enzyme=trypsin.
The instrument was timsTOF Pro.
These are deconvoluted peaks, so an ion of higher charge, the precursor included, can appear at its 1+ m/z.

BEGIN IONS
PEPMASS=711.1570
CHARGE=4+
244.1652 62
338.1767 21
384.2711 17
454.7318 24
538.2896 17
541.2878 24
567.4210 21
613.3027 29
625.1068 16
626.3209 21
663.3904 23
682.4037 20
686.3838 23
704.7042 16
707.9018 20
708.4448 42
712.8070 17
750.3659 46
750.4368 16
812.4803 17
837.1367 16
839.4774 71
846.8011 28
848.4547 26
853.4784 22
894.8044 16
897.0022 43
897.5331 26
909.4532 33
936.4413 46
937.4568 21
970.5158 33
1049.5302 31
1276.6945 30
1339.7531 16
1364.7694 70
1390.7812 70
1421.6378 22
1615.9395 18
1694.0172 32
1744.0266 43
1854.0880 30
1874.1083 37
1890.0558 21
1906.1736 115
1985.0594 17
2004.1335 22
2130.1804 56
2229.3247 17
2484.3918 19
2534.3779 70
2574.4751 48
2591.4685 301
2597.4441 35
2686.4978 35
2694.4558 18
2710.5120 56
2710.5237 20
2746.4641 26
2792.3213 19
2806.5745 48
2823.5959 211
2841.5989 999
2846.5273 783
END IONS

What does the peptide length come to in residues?
23 residues long.

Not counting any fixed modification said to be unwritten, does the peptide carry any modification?
None to report.

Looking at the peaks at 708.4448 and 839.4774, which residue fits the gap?
Gap 131.0326: methionine (M), residue mass 131.0405.

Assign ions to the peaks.
244.1652 y2, 708.4448 y6, 839.4774 y7, 970.5158 y8, 1339.7531 y11, 1694.0172 y14, 1906.1736 y16, 2229.3247 y18, 2591.4685 y21, 1364.7694 y22^2, 338.1767 b3, 613.3027 b5, 750.3659 b6, 936.4413 b7, 1049.5302 b8, 1276.6945 b10, 1615.9395 b13, 1744.0266 b14, 541.2878 y9-NH3^2, 2574.4751 y21-NH3, 2710.5237 y22-H2O, 686.3838 b11-H2O^2, 1854.0880 b15-H2O, 2841.5989 precursor

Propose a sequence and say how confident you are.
{"LHSFQHWLVKLIIKQMMLIHTPK": "99%"}

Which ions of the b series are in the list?
b3, b5, b6, b7, b8, b10, b13 and b14.